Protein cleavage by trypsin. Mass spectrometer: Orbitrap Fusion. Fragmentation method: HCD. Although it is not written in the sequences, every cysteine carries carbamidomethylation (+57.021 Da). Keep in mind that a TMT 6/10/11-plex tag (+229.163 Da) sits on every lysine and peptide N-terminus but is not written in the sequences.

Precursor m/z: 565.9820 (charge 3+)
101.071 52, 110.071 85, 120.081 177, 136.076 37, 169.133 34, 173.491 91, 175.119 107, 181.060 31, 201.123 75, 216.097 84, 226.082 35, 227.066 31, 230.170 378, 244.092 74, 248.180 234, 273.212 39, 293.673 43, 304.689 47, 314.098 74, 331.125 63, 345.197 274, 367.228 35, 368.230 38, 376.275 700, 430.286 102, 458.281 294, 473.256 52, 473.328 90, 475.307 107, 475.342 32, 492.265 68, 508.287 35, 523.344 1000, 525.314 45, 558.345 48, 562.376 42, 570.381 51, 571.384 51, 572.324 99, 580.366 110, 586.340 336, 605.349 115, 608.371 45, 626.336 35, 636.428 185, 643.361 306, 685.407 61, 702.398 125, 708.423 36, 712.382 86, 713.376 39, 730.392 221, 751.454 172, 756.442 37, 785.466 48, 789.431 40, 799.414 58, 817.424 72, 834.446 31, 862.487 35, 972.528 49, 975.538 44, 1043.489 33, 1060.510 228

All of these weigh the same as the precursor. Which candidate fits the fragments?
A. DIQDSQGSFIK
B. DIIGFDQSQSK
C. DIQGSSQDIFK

Selected: C, DIQGSSQDIFK. Series b and y, matched ions: 6 for A, 3 for B and 11 for C.

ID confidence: very high, 99%
Interpreted peaks: 101.071 -> Q immonium, 120.081 -> F immonium, 216.097 -> internal SQ, 230.170 -> intact tag, 244.092 -> internal QD, 331.125 -> internal SQD, 345.197 -> b1, 367.228 -> y4-H2O²⁺, 376.275 -> y1, 430.286 -> a2, 458.281 -> b2, 523.344 -> y2, 558.345 -> a3, 586.340 -> b3, 626.336 -> b4-NH3, 636.428 -> y3, 643.361 -> b4, 702.398 -> a5, 712.382 -> b5-H2O, 730.392 -> b5, 751.454 -> y4, 789.431 -> a6, 799.414 -> b6-H2O, 817.424 -> b6, 862.487 -> y5-NH3, 1043.489 -> b8-NH3, 1060.510 -> b8